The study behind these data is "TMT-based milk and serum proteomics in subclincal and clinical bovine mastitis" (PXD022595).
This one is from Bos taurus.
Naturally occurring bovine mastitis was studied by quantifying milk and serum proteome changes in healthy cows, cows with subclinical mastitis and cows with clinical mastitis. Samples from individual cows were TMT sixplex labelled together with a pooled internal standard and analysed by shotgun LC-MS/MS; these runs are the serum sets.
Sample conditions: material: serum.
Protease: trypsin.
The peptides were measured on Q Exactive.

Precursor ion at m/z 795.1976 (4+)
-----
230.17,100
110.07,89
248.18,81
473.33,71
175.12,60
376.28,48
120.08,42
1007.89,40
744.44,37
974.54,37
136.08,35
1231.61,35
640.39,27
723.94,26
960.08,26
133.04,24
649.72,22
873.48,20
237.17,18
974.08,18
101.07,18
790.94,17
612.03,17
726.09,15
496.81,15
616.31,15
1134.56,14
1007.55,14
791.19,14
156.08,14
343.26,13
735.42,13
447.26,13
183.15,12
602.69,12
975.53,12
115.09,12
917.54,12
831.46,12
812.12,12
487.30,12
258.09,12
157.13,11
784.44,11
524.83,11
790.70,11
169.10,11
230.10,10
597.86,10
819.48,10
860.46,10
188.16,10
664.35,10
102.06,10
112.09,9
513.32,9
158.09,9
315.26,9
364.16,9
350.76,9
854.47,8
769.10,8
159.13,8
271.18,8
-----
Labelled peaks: 101.07 Q immonium; 102.06 E immonium; 112.09 R-NH3 immonium; 133.04 C(cam) immonium; 136.08 Y immonium; 158.09 y_1-NH3; 175.12 y_1; 230.17 cleaved tag; 271.18 y_2-NH3; 315.26 a_1; 343.26 b_1; 350.76 b_2^2+; 487.30 y_4; 496.81 b_4^2+; 597.86 b_6^2+; 612.03 b_11^3+; 616.31 y_11^2+; 649.72 b_12^3+; 723.94 b_8-NH3^2+; 735.42 b_14^3+; 744.44 y_7; 769.10 b_15^3+; 790.70 precursor-H2O^4+; 790.94 precursor-NH3^4+; 791.19 precursor-NH3^4+ iso1; 812.12 b_16^3+; 873.48 y_8; 917.54 b_11^2+; 974.08 b_12^2+; 1134.56 y_10; 1231.61 y_11
Suggested sequence: [+229.1629]-LK[+229.1629]YETTIRPIC[+57.0215]LPC[+57.0215]TEGSIQALR (99%)
Modified residues: a TMT 6/10/11-plex tag on the N-terminus, a TMT 6/10/11-plex tag on K2, carbamidomethylation on C11 and carbamidomethylation on C14; Precursor error: +4.9 ppm; Share of listed intensity explained: 46%; Bonds covered: 12 of 22; Protein's organism: Bos taurus; Observed mass: 3176.761 Da